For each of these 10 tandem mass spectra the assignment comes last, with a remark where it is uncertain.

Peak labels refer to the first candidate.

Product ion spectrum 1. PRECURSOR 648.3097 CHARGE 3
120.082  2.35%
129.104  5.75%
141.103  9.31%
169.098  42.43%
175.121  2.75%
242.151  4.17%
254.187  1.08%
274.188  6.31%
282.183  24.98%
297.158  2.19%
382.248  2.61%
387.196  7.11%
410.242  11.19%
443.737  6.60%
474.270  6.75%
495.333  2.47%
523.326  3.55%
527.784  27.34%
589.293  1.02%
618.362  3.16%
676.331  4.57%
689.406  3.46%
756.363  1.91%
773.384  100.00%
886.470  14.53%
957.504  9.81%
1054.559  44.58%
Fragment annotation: nothing assigned
Peptide candidates: no reliable match

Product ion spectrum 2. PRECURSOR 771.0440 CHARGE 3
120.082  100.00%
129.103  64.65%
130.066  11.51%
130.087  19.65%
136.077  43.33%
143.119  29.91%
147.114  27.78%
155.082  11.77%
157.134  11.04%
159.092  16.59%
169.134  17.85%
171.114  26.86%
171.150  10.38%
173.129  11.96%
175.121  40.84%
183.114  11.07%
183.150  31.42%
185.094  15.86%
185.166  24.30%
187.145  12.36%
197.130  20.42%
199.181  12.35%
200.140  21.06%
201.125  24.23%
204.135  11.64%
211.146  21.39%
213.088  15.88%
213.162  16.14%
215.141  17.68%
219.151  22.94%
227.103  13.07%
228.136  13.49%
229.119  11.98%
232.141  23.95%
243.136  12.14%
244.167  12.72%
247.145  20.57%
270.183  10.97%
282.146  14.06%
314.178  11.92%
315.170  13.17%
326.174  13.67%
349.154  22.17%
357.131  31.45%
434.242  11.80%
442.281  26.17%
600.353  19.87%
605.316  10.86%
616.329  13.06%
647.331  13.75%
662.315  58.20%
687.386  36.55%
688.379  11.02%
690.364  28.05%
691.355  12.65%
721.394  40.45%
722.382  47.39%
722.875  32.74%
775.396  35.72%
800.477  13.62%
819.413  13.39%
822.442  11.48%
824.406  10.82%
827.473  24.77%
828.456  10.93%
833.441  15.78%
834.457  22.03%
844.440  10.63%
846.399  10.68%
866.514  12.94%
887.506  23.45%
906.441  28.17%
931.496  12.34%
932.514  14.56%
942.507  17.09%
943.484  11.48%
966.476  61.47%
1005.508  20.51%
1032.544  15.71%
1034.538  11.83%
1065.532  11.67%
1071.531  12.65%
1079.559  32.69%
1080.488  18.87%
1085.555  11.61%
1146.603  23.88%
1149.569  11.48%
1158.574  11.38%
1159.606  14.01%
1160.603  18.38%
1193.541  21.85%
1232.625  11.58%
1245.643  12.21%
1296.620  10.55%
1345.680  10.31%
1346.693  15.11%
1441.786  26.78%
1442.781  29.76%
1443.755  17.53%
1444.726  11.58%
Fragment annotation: 120.082 imm(F), 129.103 y1-18, 130.087 y1-17, 147.114 y1, 204.135 y2, 662.315 y7, 775.396 y8, 906.441 y9, 1005.508 y10, 1193.541 b11
Peptide candidates: {"VSEGEFTDSQIIVMLGENGTGK": 0.90}
Intensity explained: 19%
Cleavages seen: 7 of 21
From protein: ABC transporter E family member 2 (ABCE2, Q8LPJ4)

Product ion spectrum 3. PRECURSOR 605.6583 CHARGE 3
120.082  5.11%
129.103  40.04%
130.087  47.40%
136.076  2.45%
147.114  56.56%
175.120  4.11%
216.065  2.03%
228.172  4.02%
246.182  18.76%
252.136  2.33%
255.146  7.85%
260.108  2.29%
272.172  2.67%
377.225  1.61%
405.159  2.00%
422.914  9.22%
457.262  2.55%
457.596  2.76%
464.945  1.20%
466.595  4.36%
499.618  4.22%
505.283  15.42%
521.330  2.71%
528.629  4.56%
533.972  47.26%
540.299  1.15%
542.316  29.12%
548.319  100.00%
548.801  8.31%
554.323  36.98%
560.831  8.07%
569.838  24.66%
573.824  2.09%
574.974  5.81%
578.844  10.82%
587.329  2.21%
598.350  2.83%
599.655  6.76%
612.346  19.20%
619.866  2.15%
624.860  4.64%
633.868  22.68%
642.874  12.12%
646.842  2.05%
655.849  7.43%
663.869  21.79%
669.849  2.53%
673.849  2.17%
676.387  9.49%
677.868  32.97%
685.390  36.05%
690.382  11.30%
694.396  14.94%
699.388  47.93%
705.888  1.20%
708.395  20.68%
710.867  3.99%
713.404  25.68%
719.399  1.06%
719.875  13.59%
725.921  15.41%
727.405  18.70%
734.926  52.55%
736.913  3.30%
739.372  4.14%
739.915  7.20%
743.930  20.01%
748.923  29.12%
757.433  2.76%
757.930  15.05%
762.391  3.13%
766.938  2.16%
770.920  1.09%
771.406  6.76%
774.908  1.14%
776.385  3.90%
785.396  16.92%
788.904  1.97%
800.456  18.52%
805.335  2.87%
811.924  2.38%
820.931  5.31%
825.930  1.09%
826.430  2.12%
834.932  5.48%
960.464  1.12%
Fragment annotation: nothing assigned
Peptide candidates: not identified

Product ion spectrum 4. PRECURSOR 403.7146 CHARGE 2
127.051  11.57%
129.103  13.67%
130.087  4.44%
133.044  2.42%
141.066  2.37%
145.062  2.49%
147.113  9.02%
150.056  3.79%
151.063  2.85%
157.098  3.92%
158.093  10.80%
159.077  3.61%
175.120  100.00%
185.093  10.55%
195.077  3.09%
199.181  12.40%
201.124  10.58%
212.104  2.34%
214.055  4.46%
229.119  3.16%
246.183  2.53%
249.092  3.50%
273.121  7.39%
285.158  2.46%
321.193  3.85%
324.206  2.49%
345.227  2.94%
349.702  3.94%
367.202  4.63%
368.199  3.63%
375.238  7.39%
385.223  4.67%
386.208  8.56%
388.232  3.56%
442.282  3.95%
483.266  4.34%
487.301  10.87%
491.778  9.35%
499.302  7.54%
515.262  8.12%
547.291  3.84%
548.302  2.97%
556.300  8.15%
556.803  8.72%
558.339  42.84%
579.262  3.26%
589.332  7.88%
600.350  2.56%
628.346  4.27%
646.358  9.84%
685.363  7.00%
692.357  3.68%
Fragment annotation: 158.093 y1-17, 175.120 y1, 185.093 b2-64, 249.092 b2, 285.158 int AVN, 388.232 y3, 487.301 y4, 558.339 y5
Peptide candidates: {"TM(ox)AVNVR": 0.45, "none of these": 0.55}

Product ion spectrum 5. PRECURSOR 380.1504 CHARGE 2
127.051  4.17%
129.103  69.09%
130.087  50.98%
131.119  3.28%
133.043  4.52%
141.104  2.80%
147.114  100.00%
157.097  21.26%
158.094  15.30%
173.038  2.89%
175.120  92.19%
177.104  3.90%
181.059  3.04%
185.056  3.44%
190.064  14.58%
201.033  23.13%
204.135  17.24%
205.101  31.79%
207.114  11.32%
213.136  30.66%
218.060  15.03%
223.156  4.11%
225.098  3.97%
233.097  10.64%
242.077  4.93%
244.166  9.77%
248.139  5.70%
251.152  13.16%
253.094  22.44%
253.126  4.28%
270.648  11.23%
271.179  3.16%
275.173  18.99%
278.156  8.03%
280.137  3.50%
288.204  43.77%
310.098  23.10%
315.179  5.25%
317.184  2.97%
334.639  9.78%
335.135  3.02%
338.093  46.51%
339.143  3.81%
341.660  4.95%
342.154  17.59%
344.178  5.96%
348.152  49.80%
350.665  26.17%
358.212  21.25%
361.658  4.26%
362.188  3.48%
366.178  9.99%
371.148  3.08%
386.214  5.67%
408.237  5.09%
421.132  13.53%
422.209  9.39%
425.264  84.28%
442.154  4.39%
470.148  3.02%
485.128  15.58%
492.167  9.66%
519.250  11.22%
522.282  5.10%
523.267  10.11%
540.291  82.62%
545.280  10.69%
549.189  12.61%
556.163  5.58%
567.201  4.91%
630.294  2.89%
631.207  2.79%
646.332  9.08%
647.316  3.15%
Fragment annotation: nothing assigned
Peptide candidates: no confident match

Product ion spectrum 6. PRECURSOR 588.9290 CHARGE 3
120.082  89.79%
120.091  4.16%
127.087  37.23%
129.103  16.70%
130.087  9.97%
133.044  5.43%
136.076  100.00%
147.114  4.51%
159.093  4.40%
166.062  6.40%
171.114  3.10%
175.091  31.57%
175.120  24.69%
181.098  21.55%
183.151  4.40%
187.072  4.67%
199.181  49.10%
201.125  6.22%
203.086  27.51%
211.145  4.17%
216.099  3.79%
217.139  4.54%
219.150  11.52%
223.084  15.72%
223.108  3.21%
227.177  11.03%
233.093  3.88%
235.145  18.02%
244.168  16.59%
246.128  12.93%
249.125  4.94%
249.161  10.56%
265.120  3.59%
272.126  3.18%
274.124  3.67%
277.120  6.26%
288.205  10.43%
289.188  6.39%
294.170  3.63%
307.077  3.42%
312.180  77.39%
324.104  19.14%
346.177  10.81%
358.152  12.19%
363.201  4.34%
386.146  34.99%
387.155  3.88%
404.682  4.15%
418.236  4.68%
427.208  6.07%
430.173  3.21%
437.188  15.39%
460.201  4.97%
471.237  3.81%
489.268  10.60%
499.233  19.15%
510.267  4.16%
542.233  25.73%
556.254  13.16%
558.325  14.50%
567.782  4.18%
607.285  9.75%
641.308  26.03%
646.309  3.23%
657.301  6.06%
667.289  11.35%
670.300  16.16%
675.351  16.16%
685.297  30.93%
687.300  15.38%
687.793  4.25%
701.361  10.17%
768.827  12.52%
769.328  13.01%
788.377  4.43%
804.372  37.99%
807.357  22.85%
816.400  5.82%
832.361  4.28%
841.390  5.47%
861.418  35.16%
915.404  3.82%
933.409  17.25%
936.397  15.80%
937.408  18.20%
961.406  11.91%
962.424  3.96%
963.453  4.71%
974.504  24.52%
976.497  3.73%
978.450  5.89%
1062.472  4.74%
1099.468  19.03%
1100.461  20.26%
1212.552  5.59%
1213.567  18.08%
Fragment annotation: nothing assigned
Peptide candidates: unidentified

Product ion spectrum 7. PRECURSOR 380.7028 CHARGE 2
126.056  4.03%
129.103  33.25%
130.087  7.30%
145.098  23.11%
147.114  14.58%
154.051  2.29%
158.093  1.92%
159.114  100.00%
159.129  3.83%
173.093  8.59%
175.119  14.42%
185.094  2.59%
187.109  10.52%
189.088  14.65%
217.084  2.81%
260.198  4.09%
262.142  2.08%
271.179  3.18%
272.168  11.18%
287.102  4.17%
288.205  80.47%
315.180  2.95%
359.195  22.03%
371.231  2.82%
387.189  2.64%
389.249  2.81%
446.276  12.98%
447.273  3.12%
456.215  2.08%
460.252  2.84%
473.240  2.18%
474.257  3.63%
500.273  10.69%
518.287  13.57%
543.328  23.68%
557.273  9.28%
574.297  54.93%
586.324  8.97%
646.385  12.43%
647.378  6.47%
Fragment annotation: 158.093 y1-17, 159.114 a2, 175.119 y1, 187.109 b2, 271.179 y2-17, 287.102 int NGD, 288.205 y2, 460.252 y4, 557.273 y5-17, 574.297 y5
Peptide candidates: {"SVNGDIR": 0.70, "none of these": 0.30}

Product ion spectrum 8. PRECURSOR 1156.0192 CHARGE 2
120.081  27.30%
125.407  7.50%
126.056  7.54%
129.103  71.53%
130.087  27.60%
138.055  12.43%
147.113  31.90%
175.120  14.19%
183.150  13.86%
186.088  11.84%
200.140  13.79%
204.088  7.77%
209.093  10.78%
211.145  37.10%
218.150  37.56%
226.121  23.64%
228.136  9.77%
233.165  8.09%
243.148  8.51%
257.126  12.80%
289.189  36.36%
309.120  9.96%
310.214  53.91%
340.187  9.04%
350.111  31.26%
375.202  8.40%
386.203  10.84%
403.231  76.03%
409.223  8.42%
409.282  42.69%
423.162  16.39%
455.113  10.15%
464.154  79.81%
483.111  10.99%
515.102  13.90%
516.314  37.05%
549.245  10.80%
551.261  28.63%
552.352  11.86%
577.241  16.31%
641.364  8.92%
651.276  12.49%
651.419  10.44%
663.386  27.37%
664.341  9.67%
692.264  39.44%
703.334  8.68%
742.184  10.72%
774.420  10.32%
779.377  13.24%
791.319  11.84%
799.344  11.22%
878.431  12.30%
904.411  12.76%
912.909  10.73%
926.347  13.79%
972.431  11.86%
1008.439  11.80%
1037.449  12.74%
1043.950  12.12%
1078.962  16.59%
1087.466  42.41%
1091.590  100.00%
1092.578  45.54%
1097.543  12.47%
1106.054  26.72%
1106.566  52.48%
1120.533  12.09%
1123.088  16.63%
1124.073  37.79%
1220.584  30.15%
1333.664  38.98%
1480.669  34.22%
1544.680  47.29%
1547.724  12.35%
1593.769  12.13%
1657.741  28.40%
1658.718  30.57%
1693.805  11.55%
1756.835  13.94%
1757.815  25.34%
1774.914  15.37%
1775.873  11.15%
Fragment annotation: nothing assigned
Peptide candidates: no confident match

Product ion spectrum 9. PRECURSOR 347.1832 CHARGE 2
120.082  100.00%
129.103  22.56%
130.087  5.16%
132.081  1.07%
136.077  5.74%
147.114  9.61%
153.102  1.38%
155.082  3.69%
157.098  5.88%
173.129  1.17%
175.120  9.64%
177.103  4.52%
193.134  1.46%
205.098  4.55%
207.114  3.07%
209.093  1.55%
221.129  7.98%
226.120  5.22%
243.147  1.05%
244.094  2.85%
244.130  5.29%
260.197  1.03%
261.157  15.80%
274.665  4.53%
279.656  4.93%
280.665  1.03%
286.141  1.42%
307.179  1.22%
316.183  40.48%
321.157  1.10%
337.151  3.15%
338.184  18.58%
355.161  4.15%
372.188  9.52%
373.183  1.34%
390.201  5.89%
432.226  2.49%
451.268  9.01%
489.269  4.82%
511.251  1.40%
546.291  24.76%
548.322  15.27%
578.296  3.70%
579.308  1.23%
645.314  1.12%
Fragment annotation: 120.082 imm(F), 129.103 y1-18, 130.087 y1-17, 147.114 y1, 177.103 a2, 205.098 b2, 243.147 y3-18, 244.130 y3-17, 261.157 y3, 286.141 int GID, 489.269 y5, 546.291 y6
Peptide candidates: {"FGIDGGK": 0.70, "none of these": 0.30}

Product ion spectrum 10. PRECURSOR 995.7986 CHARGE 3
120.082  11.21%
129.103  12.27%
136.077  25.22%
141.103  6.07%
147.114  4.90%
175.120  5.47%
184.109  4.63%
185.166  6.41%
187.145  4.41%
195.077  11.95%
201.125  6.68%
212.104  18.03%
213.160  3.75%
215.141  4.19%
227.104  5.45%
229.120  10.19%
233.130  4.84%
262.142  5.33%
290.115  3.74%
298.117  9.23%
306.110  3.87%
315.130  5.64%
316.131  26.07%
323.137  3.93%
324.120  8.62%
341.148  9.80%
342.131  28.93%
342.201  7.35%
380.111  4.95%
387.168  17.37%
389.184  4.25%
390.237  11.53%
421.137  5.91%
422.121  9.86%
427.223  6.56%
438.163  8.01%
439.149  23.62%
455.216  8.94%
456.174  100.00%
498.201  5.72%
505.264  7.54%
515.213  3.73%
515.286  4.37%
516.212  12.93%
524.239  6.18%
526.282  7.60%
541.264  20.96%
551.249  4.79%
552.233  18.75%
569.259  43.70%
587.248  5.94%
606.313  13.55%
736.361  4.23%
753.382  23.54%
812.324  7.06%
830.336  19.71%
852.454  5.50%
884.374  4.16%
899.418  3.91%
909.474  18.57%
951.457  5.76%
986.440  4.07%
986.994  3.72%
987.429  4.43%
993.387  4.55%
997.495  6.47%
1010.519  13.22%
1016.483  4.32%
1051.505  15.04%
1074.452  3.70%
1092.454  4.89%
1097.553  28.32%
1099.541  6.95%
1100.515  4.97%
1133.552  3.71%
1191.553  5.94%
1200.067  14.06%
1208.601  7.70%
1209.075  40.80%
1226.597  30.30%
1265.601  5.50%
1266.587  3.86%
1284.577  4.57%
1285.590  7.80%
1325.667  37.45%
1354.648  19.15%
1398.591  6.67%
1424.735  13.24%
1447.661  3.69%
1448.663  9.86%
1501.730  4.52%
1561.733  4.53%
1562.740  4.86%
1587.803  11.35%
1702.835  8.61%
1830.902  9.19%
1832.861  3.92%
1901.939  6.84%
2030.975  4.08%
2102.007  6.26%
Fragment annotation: nothing assigned
Peptide candidates: unidentified

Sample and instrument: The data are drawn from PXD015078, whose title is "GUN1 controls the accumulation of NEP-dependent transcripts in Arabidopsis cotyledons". Biological source: Arabidopsis thaliana. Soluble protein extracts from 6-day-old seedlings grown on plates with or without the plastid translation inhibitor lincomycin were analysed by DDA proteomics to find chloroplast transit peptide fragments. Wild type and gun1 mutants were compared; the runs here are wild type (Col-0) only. Digestion of the proteins employed trypsin. Source instrument: Q Exactive.